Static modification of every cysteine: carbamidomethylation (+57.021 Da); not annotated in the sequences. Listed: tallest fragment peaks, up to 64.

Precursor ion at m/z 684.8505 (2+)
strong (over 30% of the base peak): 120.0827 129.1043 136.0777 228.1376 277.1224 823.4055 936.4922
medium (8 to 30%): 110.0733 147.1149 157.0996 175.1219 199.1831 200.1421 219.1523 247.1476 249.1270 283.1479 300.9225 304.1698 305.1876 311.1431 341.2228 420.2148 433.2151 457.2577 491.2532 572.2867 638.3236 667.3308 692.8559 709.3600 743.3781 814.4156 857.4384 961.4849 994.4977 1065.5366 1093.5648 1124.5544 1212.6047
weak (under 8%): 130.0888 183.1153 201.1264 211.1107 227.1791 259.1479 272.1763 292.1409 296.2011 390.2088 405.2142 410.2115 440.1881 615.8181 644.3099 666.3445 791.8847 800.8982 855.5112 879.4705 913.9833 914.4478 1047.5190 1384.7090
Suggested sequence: GVFELNAFADGTK [firm, 99%]
Elemental formula: C62H93N15O20; Intensity explained: 39%; Bond coverage: 10 of 12; Source protein: Phosphoglycerate kinase (pgk, A0A1D2KJJ8); Protein positions: 320-332; Protein's organism: Brochothrix thermosphacta; Measured neutral mass: 1367.686 Da; Order taken from the database: G1-V2, G11-T12
Explained peaks:
120.08,immonium F
129.10,a2+
823.41,y8+
936.49,y9+
638.32,y6+
709.36,y7+
1065.54,y10+
304.17,b3+
305.19,y3+
491.25,y5+
157.10,b2+
147.11,y1+
420.21,y4+
433.22,b4+
1212.60,y11+
390.21,int(FEL)
130.09,y1-NH3+
1047.52,y10-H2O+

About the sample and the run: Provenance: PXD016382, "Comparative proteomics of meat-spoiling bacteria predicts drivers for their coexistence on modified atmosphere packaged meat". Sample details: material: bacterial cells; medium: meat simulation medium; time: exponential growth phase. The protease used was trypsin. For these measurements the instrument was Q Exactive HF-X and fragmentation was done by HCD.